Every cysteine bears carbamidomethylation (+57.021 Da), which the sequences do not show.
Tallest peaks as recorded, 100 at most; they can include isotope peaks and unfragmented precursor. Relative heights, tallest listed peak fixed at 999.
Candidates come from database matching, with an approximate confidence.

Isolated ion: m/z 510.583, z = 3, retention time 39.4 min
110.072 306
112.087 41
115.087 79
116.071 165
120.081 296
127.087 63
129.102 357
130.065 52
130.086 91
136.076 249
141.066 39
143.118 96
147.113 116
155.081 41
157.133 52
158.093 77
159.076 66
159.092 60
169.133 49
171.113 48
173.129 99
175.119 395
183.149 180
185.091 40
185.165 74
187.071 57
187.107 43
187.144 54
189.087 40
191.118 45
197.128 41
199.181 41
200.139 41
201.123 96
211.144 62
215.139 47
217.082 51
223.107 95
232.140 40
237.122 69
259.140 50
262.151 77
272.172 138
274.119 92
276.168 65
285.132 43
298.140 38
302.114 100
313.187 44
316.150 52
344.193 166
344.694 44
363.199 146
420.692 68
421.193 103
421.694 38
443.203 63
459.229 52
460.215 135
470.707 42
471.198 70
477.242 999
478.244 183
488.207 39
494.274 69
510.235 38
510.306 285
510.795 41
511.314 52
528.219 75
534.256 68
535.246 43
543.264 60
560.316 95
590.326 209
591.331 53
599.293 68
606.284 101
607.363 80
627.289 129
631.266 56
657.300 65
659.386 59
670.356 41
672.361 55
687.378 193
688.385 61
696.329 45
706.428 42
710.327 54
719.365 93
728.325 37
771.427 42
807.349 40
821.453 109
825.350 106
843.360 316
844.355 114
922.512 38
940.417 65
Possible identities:
#1 GEFHGVTDPLNSTR: 70%
#2 GEFHGVTDPINSTR: 30%
Peaks accounted for for the first candidate: 477.242 y4, 175.119 y1, 843.360 b8, 110.072 imm(H), 120.081 imm(F), 590.326 y5, 687.378 y6, 478.244 y4+i, 183.149 int(PL-28), 344.193 y6^2, 363.199 y3, 460.215 y4-17, 627.289 b6, 825.350 b8-18, 173.129 int(VT-28), 201.123 int(VT), 158.093 y1-17, 528.219 b5, 471.198 b4, 599.293 a6, 159.076 a2, 940.417 b9, 276.168 y2, 443.203 a4, 211.144 int(PL), 688.385 y6+i, 187.071 b2, 710.327 b7-18, 591.331 y5+i, 316.150 int(VTD), 459.229 y4-18, 217.082 int(TD), 259.140 y2-17, 344.694 y6^2+i, 285.132 int(FH), 470.707 b9^2, 670.356 y6-17, 112.087 imm(R-17), 189.087 int(ST), 298.140 int(VTD-18)

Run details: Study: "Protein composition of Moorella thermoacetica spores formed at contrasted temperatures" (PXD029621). The sample derives from Moorella thermoacetica ATCC 39073. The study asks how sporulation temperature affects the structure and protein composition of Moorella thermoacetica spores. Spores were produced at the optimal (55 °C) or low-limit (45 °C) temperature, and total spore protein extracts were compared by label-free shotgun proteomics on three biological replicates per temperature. Recorded for this sample: strain: ATCC 39073; material: spores; treatment: sporulation at 55 °C; medium: meat liver agar; extract: total spore protein extract. The proteins were cleaved with trypsin. Instrument and fragmentation method: Exactive Plus, HCD.